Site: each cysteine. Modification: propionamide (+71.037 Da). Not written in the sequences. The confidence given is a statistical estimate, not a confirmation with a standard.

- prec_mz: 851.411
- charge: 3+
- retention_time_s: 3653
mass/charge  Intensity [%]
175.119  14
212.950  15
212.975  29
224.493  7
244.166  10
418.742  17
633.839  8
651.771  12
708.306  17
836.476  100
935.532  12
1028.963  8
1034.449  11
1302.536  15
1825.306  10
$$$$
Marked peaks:
836.48	y8
418.74	y8(2+)
1302.54	b10
175.12	y1
651.77	b10(2+)
Top hit: KSVDDYQECYLAMVPSHAVVAR, probability 0.60; or none of these, probability 0.40
Precursor neutral mass: 2551.211 Da

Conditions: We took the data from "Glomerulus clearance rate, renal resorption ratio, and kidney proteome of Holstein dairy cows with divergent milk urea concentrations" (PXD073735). In terms of species, the sample is from Bos taurus. Sample details: strain: German Holstein; material: kidney cortex and medulla; medium: total mixed ration, 15% crude protein. The proteins underwent trypsin digestion. Run on Q Exactive HF.